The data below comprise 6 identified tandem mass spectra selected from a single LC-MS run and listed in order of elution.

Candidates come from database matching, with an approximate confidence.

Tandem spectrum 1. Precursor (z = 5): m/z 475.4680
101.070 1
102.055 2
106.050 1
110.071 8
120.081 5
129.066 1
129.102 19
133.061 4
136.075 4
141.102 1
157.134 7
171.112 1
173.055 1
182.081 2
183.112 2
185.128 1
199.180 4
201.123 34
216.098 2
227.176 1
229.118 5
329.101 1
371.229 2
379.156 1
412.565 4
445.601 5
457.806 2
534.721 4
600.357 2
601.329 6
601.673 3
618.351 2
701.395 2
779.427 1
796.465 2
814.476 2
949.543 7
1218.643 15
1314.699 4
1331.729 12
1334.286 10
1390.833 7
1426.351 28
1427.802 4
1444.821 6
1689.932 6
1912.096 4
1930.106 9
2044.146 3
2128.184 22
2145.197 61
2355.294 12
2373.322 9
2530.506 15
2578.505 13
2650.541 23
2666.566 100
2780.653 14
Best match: DLTNKATGKLIAQGRHTKHLGN
Chance of being right: 0.90
Mods: none; Precursor mass error: -0.0 ppm; Source protein: Acyl-coenzyme A thioesterase 13 (ACOT13, Q9NPJ3); Residues: 119-140
Peak identities: 2145.197 = y20; 201.123 = a2; 2128.184 = y20-NH3; 1218.643 = y11; 1331.729 = y12; 1930.106 = y18; 2373.322 = precursor; 110.071 = imm H; 1444.821 = y13; 229.118 = b2; 1314.699 = y12-NH3; 133.061 = y1; 1912.096 = y18-H2O; 2044.146 = y19; 173.055 = y2-NH3; 101.070 = imm Q

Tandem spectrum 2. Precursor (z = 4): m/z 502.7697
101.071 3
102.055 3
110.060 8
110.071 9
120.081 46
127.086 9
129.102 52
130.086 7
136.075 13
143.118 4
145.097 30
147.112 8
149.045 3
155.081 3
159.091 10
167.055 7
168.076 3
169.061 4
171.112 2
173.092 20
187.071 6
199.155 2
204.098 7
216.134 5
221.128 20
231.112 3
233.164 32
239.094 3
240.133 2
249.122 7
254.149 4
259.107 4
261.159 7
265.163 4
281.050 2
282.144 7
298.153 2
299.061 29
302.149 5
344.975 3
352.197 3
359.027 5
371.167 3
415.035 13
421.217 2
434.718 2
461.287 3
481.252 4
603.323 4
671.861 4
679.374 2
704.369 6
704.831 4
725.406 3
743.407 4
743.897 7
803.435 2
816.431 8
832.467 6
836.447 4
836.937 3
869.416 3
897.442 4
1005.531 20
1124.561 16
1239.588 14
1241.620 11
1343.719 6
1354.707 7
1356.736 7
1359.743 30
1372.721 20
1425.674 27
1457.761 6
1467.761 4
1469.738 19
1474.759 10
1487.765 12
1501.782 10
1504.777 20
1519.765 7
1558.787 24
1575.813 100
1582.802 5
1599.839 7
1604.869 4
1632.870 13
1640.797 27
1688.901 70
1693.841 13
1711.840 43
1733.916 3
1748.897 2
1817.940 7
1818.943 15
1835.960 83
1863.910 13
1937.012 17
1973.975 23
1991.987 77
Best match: ATFITDHIRHHAKYLNA
Chance of being right: 0.99
Mods: none; Precursor mass error: +2.9 ppm; Source protein: S-formylglutathione hydrolase (ESD, P10768); Residues: 266-282
Peak identities: 1575.813 = y13; 1835.960 = y15; 1688.901 = y14; 120.081 = imm F; 233.164 = FI-CO internal; 145.097 = a2; 1359.743 = y11; 1558.787 = y13-NH3; 173.092 = b2; 221.128 = TF-CO internal; 1937.012 = y16; 1818.943 = y15-NH3; 136.075 = imm Y; 1474.759 = y12; 110.071 = imm H; 816.431 = y7; 261.159 = FI internal; 249.122 = TF internal; 1817.940 = y15-H2O; 204.098 = y2; 187.071 = y2-NH3; 1457.761 = y12-NH3; 302.149 = b3-H2O; 603.323 = y10-NH3++; 671.861 = y11-NH3++; 836.447 = y14-NH3++; 155.081 = b2-H2O; 231.112 = TF-H2O internal; 679.374 = y6
Another precursor seems to contribute: QGLASKWDYEKNEWKK [z=4] - 147.112 = y1; 461.287 = y3; 704.369 = y5; 832.467 = y6; 1425.674 = y10; 1640.797 = y12; 1711.840 = y13; 1863.910 = b15

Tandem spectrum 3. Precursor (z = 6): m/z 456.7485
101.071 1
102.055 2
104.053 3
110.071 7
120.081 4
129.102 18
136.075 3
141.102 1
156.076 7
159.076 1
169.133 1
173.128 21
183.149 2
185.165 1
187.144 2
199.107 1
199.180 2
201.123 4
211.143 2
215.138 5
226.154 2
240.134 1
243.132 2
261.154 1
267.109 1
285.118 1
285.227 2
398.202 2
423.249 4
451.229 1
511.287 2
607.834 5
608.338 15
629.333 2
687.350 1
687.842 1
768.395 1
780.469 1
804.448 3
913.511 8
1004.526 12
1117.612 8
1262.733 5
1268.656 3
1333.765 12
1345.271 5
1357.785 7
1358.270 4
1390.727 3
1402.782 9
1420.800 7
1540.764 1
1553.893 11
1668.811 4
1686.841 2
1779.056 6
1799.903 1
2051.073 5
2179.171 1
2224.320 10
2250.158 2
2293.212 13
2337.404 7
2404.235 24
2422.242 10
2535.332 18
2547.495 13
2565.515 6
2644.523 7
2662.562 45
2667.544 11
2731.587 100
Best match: SLIENKIESHRHELQGQKPLLEH
Chance of being right: 0.90
Mods: none; Precursor mass error: -1.5 ppm; Source protein: Protein FAM114A2 (FAM114A2, Q9NRY5); Residues: 483-505
Peak identities: 2404.235 = y20-H2O; 173.128 = a2; 2535.332 = y21; 608.338 = y5; 2293.212 = y19; 2422.242 = y20; 156.076 = y1; 110.071 = imm H; 2051.073 = y17; 201.123 = b2; 102.055 = imm E; 398.202 = y3; 511.287 = y4; 101.071 = imm Q; 2179.171 = y18; 285.118 = y2; 267.109 = y2-H2O

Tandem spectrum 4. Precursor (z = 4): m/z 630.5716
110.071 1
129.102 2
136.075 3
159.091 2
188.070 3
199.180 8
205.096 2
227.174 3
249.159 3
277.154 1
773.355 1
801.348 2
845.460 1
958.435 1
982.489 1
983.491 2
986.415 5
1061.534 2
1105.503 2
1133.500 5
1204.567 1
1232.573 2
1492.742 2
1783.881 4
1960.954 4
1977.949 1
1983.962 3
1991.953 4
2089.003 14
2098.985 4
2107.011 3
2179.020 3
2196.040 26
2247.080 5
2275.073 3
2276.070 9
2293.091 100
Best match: LLPPDAEGPHGQFVSEKRVEQW
Chance of being right: 0.90
Mods: none; Precursor mass error: -1.3 ppm; Source protein: Carbonyl reductase [NADPH] 1 (CBR1, P16152); Residues: 256-277
Peak identities: 2293.091 = y20; 2196.040 = y19; 2276.070 = y20-NH3; 199.180 = a2; 1783.881 = y15; 2098.985 = y18; 2179.020 = y19-NH3; 1983.962 = y17; 227.174 = b2; 2275.073 = y20-H2O; 1492.742 = y12; 205.096 = y1; 159.091 = imm W; 1061.534 = y8; 845.460 = y6; 110.071 = imm H

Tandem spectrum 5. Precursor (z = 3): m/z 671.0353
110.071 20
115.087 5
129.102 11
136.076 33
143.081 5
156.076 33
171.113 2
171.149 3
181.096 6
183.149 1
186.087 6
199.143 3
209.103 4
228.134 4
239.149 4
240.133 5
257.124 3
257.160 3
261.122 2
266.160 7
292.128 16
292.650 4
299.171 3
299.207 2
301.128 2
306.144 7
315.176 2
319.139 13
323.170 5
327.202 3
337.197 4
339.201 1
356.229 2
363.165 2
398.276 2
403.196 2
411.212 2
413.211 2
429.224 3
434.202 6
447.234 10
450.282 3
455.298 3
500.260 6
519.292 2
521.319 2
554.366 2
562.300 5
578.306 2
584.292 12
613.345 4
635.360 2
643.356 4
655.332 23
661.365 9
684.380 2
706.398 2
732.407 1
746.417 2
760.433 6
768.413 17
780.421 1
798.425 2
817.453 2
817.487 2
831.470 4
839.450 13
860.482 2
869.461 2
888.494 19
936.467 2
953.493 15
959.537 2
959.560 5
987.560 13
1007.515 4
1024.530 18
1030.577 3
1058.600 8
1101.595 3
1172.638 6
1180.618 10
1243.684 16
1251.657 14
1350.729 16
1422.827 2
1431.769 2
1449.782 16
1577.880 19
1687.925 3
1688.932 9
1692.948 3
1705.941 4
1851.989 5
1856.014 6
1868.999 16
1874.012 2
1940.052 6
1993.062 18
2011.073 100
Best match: AAYQKVVAGVANALAHKYH
Chance of being right: 0.99
Mods: none; Precursor mass error: +2.1 ppm
Peak identities: 2011.073 = precursor; 136.076 = imm Y; 156.076 = y1; 655.332 = y5; 110.071 = imm H; 888.494 = b9; 1577.880 = y15; 1024.530 = y9; 768.413 = y6; 1243.684 = b13; 1350.729 = y13; 1868.999 = y17; 1449.782 = y14; 292.128 = YQ internal; 953.493 = y8; 1251.657 = y12; 839.450 = y7; 987.560 = b10; 319.139 = y2; 584.292 = y4; 447.234 = y3; 1180.618 = y11; 1688.932 = y16-NH3; 661.365 = b6; 1058.600 = b11; 306.144 = b3; 266.160 = HK internal; 1172.638 = b12; 1940.052 = y18; 500.260 = AHKY internal; 1856.014 = b18; 434.202 = b4; 760.433 = b7; 186.087 = AN internal; 115.087 = a2; 959.560 = a10; 143.081 = b2; 1851.989 = y17-NH3; 562.300 = b5; 643.356 = b6-H2O; 228.134 = VAG internal; 209.103 = AH internal; 337.197 = AHK internal; 1705.941 = y16; 831.470 = b8; 292.650 = y4++; 429.224 = y3-H2O; 455.298 = QKVV internal; 1692.948 = b17; 327.202 = VVAG internal; 257.124 = ANA internal; 171.149 = VV-CO internal; 299.171 = NAL internal; 450.282 = LAHK internal; 257.160 = QK internal; 199.143 = VV internal; 936.467 = y8-NH3; 519.292 = YQKV internal; 301.128 = y2-H2O; 356.229 = QKV internal; 363.165 = AYQ internal; 171.113 = VA internal; 398.276 = KVVA internal; 578.306 = b12-NH3++

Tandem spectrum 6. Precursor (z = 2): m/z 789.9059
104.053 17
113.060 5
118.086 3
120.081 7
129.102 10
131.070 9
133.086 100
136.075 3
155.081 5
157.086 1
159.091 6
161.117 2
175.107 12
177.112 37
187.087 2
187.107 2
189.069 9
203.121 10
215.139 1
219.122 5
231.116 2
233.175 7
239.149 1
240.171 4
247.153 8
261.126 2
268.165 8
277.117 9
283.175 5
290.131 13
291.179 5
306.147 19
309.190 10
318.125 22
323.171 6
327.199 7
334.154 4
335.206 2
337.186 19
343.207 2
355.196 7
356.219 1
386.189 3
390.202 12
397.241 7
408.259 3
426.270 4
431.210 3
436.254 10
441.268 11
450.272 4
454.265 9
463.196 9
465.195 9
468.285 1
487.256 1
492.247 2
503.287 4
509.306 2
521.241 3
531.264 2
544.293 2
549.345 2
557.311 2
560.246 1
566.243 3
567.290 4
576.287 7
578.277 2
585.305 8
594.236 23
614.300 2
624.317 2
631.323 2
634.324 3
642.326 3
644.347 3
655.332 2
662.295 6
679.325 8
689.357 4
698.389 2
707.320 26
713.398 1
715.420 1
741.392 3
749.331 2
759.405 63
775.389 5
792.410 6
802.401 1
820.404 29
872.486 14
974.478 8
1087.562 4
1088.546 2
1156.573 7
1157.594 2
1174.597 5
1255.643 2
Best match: MWFEILPGLSVMGV
Chance of being right: 0.99
Mods: none; Precursor mass error: -0.9 ppm; Source protein: NADH dehydrogenase [ubiquinone] 1 alpha subcomplex subunit 1 (NDUFA1, O15239); Residues: 1-14
Peak identities: 759.405 = y8; 820.404 = b6; 707.320 = b5; 594.236 = b4; 318.125 = b2; 306.147 = y3; 104.053 = imm M; 872.486 = y9; 290.131 = a2; 390.202 = FEI internal; 175.107 = y2; 463.196 = WFE internal; 454.265 = PGLSV internal; 465.195 = b3; 585.305 = PGLSVM internal; 268.165 = LPG internal; 679.325 = a5; 974.478 = b8; 120.081 = imm F; 355.196 = PGLS internal; 1156.573 = b10-H2O; 159.091 = imm W; 792.410 = a6; 1174.597 = b10; 1087.562 = b9; 503.287 = FEIL internal; 566.243 = a4; 118.086 = y1; 741.392 = y8-H2O; 644.347 = y7-H2O; 492.247 = y5; 1255.643 = b11-H2O; 356.219 = EIL internal; 802.401 = b6-H2O

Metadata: Derived from Homo sapiens. Sample conditions: material: jejunum biopsy tissue; extract: peptides, guanidine HCl homogenate, acetonitrile precipitation, HLB solid phase extraction, reduced and alkylated. Which protease was used? None; the peptides were measured undigested. Acquisition was done on Q Exactive.